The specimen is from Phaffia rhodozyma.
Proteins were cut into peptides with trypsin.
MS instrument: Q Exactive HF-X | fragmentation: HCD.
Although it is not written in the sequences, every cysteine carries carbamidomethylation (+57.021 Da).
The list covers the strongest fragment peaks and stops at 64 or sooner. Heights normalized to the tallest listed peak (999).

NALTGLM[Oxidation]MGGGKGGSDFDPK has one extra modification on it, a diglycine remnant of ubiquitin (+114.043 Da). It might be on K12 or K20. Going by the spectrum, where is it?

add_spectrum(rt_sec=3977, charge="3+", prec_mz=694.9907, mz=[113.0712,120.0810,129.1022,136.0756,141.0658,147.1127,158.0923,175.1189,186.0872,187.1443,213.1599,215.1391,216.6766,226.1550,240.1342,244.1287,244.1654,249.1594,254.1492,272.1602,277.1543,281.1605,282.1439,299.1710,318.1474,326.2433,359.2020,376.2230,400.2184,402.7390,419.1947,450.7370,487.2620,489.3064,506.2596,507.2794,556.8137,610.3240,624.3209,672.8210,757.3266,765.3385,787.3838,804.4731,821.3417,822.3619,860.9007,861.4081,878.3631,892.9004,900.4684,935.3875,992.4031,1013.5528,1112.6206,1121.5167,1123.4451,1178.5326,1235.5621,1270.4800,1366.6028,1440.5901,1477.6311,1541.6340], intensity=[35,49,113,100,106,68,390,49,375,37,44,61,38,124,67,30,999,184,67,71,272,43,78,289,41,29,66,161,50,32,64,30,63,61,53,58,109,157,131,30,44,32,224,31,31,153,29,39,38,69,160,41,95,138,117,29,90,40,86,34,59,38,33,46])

When tested against y1+ at 147.1127, y2+ at 244.1654 and y4+ at 506.2596, the placement at K12 holds and the placement at K20 does not. K12 is the modified position, so the peptide reads NALTGLM[Oxidation]MGGGK[GG]GGSDFDPK.

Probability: 0.95
Other contenders: NALTGLMM[Oxidation]GGGK[GG]GGSDFDPK | 0.05
Marked peaks (top candidate):
F immonium: 120.0810
y1-H2O+: 129.1022
y1+: 147.1127
a2+: 158.0923
b2+: 186.0872
internal-LT-CO: 187.1443
internal-LT: 215.1391
y2-H2O+: 226.1550
y2+: 244.1654
internal-LTG-H2O: 254.1492
internal-LTG: 272.1602
b3-H2O+: 281.1605
b3-NH3+: 282.1439
b3+: 299.1710
internal-GLM[Oxidation]: 318.1474
b4+: 400.2184
internal-TGLM[Oxidation]: 419.1947
y4+: 506.2596
y14++: 757.3266
y7+: 765.3385
y8+: 822.3619
y17-CH4SO++: 860.9007
y17-CH4SO++ isotope: 861.4081
y17++: 892.9004
y10+: 1121.5167
y11+: 1178.5326
y12+: 1235.5621
y13+: 1366.6028